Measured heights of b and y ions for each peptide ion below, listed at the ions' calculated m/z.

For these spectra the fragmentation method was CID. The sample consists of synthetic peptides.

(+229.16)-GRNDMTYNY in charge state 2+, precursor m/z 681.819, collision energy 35
287.19	1	b1
296.12	3	y2
336.68	26	b4^2
402.21	4	b5^2
443.29	4	b2
452.73	6	b6^2
459.19	1	y3
534.26	10	b7^2
557.34	2	b3
560.24	1	y4
591.28	100	b8^2
672.36	21	b4
691.28	1	y5
803.40	3	b5
904.45	3	b6
1067.51	6	b7
1181.56	1	b8

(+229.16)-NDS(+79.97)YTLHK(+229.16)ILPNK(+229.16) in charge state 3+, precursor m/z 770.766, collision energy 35
344.21	2	b1
376.28	6	y1
459.24	14	b2
490.32	1	y2
570.75	1	b7^2
585.90	13	y6^2
587.37	34	y3
654.43	12	y7^2
700.46	25	y4
710.97	7	y8^2
749.38	100	b8^2
761.50	6	y9^2
805.92	13	b9^2
813.54	32	y5
843.03	14	y10^2
862.46	27	b10^2
926.53	12	y11^2
968.01	1	b12^2
984.04	2	y12^2
1140.49	1	b7

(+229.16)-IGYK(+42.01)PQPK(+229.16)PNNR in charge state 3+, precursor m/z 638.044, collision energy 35
289.16	3	y2
343.25	24	b1
367.23	7	b4^2
400.28	12	b2
403.20	2	y3
415.75	2	b5^2
429.26	3	y5^2
477.79	42	y6^2
479.78	2	b6^2
500.26	53	y4
528.31	2	b7^2
541.82	5	y7^2
563.34	27	b3
590.34	85	y8^2
675.40	30	y9^2
706.94	74	b8^2
733.44	100	b4
755.46	3	b9^2
756.93	15	y10^2
785.44	69	y11^2
812.48	9	b10^2
830.50	3	b5
857.52	6	y5
869.51	59	b11^2
954.57	64	y6
958.56	25	b6
1055.61	1	b7
1082.63	2	y7
1179.68	31	y8
1349.79	1	y9
1412.87	3	b8

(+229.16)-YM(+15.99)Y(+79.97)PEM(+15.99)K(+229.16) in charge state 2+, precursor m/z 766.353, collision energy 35
375.21	6	y4^2
376.28	55	y1
393.23	97	b1
523.31	54	y2
540.27	35	b2
570.24	5	y6^2
652.35	2	y3
749.41	97	y4
783.30	67	b3
880.35	3	b4
992.44	36	y5
1009.39	100	b5
1139.47	50	y6
1156.43	35	b6

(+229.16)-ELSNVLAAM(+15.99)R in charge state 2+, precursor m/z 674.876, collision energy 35
359.21	67	b1
393.19	8	y3
464.23	21	y4
472.30	54	b2
559.33	33	b3
577.31	21	y5
772.44	75	b5
790.42	12	y7
877.46	46	y8
885.52	100	b6
956.56	96	b7
990.54	62	y9
1027.60	75	b8
1174.63	38	b9

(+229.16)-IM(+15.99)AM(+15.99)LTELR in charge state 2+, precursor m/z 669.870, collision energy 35
288.20	100	y2
316.19	4	y5^2
343.25	21	b1
417.25	4	y3
425.23	1	y7^2
490.29	8	b2
518.29	6	y4
561.33	6	b3
631.38	7	y5
708.36	4	b4
778.41	4	y6
821.45	7	b5
849.45	7	y7
922.49	6	b6
996.49	13	y8
1051.54	57	b7
1164.62	10	b8

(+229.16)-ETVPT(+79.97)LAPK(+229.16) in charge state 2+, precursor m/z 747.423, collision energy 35
359.21	9	b1
376.28	13	y1
460.26	17	b2
473.33	100	y2
544.37	23	y3
559.33	100	b3
656.38	4	b4
657.45	34	y4
837.40	72	b5
838.46	24	y5
935.52	40	y6
950.48	3	b6
1021.52	35	b7
1034.58	3	y7
1135.63	4	y8

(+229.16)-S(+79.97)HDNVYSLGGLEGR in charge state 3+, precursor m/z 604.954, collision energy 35
232.14	3	y2
325.13	2	b3^2
351.20	2	y7^2
361.18	6	y3
382.15	18	b4^2
394.72	2	y8^2
431.69	53	b5^2
474.27	7	y4
476.25	6	y9^2
513.22	30	b6^2
525.78	3	y10^2
531.29	26	y5
534.23	11	b2
556.73	24	b7^2
582.80	6	y11^2
588.31	100	y6
613.28	3	b8^2
640.32	1	y12^2
641.79	16	b9^2
649.25	5	b3
670.30	7	b10^2
701.39	18	y7
708.85	2	y13^2
726.84	4	b11^2
763.30	5	b4
788.43	35	y8
791.36	9	b12^2
819.87	3	b13^2
862.37	11	b5
951.49	21	y9
1025.43	3	b6
1050.56	3	y10

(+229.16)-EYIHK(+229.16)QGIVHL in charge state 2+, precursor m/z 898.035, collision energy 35
269.16	4	y2
359.21	6	b1
368.23	3	y3
522.28	11	b2
538.33	4	y5
565.34	2	b5^2
580.86	1	y8^2
629.37	5	b6^2
635.36	15	b3
637.40	1	y9^2
657.88	16	b7^2
666.39	2	y6
714.42	54	b8^2
718.93	8	y10^2
763.96	100	b9^2
772.42	14	b4
832.49	99	b10^2
1023.65	11	y7
1129.68	10	b5
1160.71	15	y8
1257.74	6	b6
1273.79	4	y9
1314.76	3	b7
1427.84	12	b8
1436.86	4	y10
1526.91	14	b9

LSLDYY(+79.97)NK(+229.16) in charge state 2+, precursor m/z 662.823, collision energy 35
201.12	3	b2
314.21	2	b3
376.28	33	y1
429.23	26	b4
448.71	30	y4^2
490.32	52	y2
506.22	28	y5^2
562.76	100	y6^2
592.30	31	b5
606.28	26	y7^2
733.35	90	y3
835.33	38	b6
896.41	71	y4
949.37	14	b7
1011.44	52	y5
1124.52	3	y6